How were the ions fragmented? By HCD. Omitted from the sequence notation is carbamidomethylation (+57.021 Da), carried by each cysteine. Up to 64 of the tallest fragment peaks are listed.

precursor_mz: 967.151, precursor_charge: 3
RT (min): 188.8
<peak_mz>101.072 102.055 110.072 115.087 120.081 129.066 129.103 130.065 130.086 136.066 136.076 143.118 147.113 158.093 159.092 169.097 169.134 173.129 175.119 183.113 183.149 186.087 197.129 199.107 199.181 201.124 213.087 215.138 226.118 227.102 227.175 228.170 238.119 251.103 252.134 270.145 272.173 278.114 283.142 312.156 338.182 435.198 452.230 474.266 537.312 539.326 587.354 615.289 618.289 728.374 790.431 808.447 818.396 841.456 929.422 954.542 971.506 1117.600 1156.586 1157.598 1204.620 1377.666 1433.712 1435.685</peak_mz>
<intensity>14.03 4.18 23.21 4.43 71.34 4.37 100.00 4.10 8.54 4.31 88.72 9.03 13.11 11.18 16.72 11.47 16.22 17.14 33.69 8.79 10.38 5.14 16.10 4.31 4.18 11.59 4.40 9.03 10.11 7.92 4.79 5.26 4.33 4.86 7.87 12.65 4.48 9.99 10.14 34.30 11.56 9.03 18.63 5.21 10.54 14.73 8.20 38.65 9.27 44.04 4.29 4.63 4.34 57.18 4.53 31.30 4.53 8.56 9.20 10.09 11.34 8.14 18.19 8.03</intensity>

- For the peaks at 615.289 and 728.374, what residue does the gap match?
  The gap equals 113.085 and corresponds to leucine or isoleucine (L/I), which has a residue mass of 113.084.

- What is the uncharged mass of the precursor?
  Taking the proton mass 1.00728 off the m/z and then multiplying by 3 gives 2898.431 Da.

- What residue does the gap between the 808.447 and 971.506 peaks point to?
  Measured gap 163.059 versus residue mass 163.063: a match to tyrosine (Y).

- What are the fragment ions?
  y1 +R	175.119
y2 +Y	338.182
y3 +N	452.230
y4 +Y	615.289
y5 +L	728.374
y6 +I	841.456
y7 +I	954.542
y8 +Y	1117.600
y9 +S	1204.620
y12 +GGD	1433.712
b2 +KV	228.170
b5 +PVD	539.326
b8 +PAT	808.447
b9 +Y	971.506
b11 +GQ	1156.586
y1-NH3	158.093
y3-NH3	435.198
y24-NH3²⁺	1377.666
b8-H2O	790.431
internal-PA	169.097
internal-VP-CO	169.134
internal-GQ	186.087
internal-VP	197.129
internal-II-CO	199.181
internal-DP	213.087
internal-II	227.175
internal-SY	251.103
internal-PAT-H2O	252.134
internal-PAT	270.145
internal-YN	278.114
internal-PVD	312.156
internal-PATYGQ	618.289
immonium Q	101.072
immonium F	120.081
immonium Y	136.076
b11 M+1	1157.598

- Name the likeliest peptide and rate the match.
    KVPVDPATYGQFYGGDSYIILYNYR (99%)

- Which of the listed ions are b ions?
  b2, b5, b8, b9 and b11.

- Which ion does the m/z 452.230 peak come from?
  The ion observed at m/z 452.230 is y3. It represents the last 3 residues (NYR), charge 1+.